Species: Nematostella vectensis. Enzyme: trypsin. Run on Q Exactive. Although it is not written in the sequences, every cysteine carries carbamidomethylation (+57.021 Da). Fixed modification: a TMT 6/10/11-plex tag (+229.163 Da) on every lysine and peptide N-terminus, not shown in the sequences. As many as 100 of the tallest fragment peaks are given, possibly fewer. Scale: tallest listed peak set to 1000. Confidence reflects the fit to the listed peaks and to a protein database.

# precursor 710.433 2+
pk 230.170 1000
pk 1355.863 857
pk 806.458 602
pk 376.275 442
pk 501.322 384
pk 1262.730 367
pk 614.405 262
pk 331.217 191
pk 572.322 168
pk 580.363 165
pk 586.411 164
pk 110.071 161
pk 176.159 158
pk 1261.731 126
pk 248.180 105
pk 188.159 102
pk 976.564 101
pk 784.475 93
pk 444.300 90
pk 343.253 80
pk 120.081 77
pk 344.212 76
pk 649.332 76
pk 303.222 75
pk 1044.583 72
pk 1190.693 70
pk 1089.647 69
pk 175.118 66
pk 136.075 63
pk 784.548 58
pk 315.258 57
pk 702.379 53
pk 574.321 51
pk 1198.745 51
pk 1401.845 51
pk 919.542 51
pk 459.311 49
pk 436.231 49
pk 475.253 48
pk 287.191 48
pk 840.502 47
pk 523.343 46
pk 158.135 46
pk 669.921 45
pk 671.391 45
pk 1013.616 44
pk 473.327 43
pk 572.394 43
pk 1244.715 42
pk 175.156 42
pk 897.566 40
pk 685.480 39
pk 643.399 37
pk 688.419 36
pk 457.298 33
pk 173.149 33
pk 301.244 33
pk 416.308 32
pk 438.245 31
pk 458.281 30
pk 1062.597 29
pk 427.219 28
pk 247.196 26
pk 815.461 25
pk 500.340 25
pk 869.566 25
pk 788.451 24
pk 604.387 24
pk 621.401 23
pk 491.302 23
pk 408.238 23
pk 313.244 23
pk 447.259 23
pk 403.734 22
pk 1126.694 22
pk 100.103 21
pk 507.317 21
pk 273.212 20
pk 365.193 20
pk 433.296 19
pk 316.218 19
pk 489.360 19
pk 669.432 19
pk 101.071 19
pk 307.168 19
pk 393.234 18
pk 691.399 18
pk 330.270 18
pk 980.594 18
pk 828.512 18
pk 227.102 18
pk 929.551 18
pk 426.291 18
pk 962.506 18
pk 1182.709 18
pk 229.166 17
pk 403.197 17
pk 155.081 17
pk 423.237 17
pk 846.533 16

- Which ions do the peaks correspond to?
  376.275 [y1+ +K]; 523.343 [y2+ +F]; 580.363 [y3+ +G]; 806.458 [y5+ +PE]; 403.734 [y5++]; 919.542 [y6+ +L]; 976.564 [y7+ +G]; 1089.647 [y8+ +L]; 331.217 [b1+ +T]; 444.300 [b2+ +L]; 501.322 [b3+ +G]; 614.405 [b4+ +L]; 840.502 [b6+ +PE]; 1044.583 [b8+ +GF]; 691.399 [y4-H2O+]; 788.451 [y5-H2O+]; 426.291 [b2-H2O+]; 303.222 [a1+]; 416.308 [a2+]; 473.327 [a3+]; 586.411 [a4+]; 120.081 [F immonium]; 230.170 [intact tag]

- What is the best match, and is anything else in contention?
  TLGLPEGFK
Assignment confidence: 0.99

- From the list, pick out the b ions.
  b1, b2, b3, b4, b6 and b8.

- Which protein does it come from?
  Acid phosphatase (NEMVEDRAFT_v1g239170, A7RLP2), residues 35 to 43.

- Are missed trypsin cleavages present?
  No missed cleavages.